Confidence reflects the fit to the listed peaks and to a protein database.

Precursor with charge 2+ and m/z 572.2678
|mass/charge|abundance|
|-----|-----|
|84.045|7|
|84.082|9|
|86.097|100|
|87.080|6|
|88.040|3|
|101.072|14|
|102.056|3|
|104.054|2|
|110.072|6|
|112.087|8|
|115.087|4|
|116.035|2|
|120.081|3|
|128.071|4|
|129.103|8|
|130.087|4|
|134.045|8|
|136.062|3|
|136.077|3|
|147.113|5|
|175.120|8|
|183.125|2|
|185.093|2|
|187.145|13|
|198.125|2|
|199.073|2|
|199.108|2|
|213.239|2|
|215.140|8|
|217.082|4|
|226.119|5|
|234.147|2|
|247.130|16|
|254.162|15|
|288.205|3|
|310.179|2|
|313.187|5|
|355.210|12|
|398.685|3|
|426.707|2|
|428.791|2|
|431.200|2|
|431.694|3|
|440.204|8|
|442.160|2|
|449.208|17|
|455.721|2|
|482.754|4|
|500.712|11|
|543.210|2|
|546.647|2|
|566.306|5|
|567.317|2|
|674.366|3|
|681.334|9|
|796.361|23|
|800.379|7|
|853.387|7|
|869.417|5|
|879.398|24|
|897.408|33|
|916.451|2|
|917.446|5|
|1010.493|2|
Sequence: RPTPNDDTLD
Posterior probability: 0.99
Modified residues: none
Molecular formula: C46H74N14O20
Share of listed intensity explained: 66%
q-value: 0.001
From protein: Hydroxymethylglutaryl-CoA synthase, cytoplasmic (HMGCS1, Q01581)
Species: Homo sapiens
Precursor neutral mass: 1142.521 Da
Specificity: one end was not made by the enzyme
Explained peaks: y(1) 134.045, y(2) 247.130, b(2) 254.162, b(3) 355.210, b(5) 566.306, b(6) 681.334, b(7) 796.361, b(7)^2+ 398.685, b(8) 897.408, b(8)^2+ 449.208, b(9) 1010.493, y(1)-H2O 116.035, b(8)-H2O 879.398, b(8)-H2O^2+ 440.204, a(8) 869.417, TL-CO internal 187.145, DT-H2O internal 199.073, PT internal 199.108, TL internal 215.140, DT internal 217.082, PNDD internal 442.160, PNDDT internal 543.210, L/I immonium 86.097, D immonium 88.040, R-NH3 immonium 112.087

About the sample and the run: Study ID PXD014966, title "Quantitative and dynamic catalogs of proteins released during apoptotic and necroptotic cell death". Taxonomy: Homo sapiens. Conditions of this sample: time: 7 h; method: label-free. The digest was prepared with trypsin. Precursors were fragmented using HCD.